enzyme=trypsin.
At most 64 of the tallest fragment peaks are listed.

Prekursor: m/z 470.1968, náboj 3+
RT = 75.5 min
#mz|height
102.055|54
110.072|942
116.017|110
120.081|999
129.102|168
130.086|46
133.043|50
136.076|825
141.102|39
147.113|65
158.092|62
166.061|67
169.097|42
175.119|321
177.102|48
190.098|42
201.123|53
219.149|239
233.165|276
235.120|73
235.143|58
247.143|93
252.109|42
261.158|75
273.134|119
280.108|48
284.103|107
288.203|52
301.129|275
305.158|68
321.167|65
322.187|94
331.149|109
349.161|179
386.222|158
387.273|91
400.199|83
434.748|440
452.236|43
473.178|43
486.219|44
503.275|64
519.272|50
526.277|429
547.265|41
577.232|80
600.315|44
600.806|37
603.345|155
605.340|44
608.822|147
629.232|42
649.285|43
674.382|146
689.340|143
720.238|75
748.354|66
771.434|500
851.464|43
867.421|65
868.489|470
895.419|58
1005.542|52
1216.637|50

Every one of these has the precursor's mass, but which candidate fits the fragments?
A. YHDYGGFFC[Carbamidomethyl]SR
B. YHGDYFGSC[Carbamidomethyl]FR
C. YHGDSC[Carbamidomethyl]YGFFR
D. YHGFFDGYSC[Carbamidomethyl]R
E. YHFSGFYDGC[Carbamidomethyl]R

YHGDSC[Carbamidomethyl]YGFFR, choice C.

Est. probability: 0.99
Peaks accounted for: 110.07 (Imm-H), 120.08 (Imm-F), 133.04 (Imm-C(cam)), 136.08 (Imm-Y), 158.09 (y1-NH3), 175.12 (y1), 273.13 (a2), 301.13 (b2), 305.16 (y2-NH3), 322.19 (y2), 473.18 (b4), 526.28 (y4), 689.34 (y5), 720.24 (b6)
Probable co-eluting peptide: LFVYHPNHPPASEVLR, charge 4, m/z 469.75; its peaks: 261.16 (b2), 288.20 (y2), 387.27 (y3), 603.35 (y5), 674.38 (y6), 771.43 (y7), 868.49 (y8), 1005.54 (y9), 1216.64 (y11)